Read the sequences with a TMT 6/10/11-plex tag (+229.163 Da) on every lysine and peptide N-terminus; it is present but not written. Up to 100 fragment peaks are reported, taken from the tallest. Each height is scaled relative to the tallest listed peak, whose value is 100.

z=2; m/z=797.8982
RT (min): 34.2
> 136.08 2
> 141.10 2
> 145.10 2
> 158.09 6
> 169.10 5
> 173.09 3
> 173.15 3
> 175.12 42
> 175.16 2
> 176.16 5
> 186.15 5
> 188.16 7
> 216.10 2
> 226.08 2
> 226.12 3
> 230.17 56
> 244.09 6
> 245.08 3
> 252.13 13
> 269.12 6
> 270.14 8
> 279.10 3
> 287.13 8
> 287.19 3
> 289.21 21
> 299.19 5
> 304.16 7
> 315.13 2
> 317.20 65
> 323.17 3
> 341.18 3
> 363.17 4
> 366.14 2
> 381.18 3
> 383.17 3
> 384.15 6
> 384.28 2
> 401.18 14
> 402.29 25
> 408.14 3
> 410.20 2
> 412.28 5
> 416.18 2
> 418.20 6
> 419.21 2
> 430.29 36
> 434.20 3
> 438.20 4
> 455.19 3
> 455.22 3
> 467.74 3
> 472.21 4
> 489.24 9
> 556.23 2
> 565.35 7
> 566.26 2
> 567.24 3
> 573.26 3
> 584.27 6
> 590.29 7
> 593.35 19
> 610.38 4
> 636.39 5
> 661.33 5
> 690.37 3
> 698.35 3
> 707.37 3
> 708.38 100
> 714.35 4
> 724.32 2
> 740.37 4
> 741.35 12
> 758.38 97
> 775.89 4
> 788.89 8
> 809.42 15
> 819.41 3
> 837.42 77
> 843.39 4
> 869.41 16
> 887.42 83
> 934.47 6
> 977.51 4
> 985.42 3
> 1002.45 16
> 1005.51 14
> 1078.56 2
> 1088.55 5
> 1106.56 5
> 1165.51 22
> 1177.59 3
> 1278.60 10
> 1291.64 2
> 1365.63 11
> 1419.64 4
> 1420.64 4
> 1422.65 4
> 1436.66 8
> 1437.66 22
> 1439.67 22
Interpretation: SIYDEPATANER
Confidence: secure, 99%
Modifications: only the fixed ones; Calculated mass: 1593.7838 Da; Precursor error: -1.2 ppm; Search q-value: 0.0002; Taxon: Drosophila melanogaster; Order not shown by the fragments: none
Fragment annotation: 136.08 = imm. Y | 141.10 = internal PA-CO | 145.10 = internal AT-CO | 158.09 = y_1-NH3 | 169.10 = internal PA | 173.09 = internal AT | 175.12 = y_1 | 216.10 = internal NE-CO | 226.08 = internal NE-H2O | 230.17 = tag ion | 244.09 = internal NE | 245.08 = internal DE | 252.13 = internal PAT-H2O | 270.14 = internal PAT | 279.10 = internal YD | 287.13 = y_2-NH3 | 289.21 = a_1 | 304.16 = y_2 | 315.13 = internal ANE | 317.20 = b_1 | 341.18 = internal PATA | 401.18 = y_3-NH3 | 402.29 = a_2 | 408.14 = internal YDE | 412.28 = b_2-H2O | 416.18 = internal TANE | 418.20 = y_3 | 430.29 = b_2 | 455.22 = internal PATAN | 472.21 = y_4-NH3 | 489.24 = y_4 | 565.35 = a_3 | 573.26 = y_5-NH3 | 584.27 = internal PATANE | 590.29 = y_5 | 593.35 = b_3 | 661.33 = y_6 | 690.37 = b_4-H2O | 708.38 = b_4 | 740.37 = y_7-H2O | 741.35 = y_7-NH3 | 758.38 = y_7 | 788.89 = precursor-H2O²⁺ | 809.42 = a_5 | 819.41 = b_5-H2O | 837.42 = b_5 | 869.41 = y_8-H2O | 887.42 = y_8 | 934.47 = b_6 | 977.51 = a_7 | 985.42 = y_9-NH3 | 1002.45 = y_9 | 1005.51 = b_7 | 1078.56 = a_8 | 1088.55 = b_8-H2O | 1106.56 = b_8 | 1165.51 = y_10 | 1177.59 = b_9 | 1278.60 = y_11 | 1291.64 = b_10

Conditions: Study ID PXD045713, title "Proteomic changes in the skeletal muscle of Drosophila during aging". organism=Drosophila melanogaster. Recorded for this sample: run type: fraction series; strain: w1118; material: thorax (skeletal muscle), male; mixed conditions: age 1 week and 8 weeks; fraction: 1. Protein cleavage by trypsin. Setup: Orbitrap Fusion, HCD.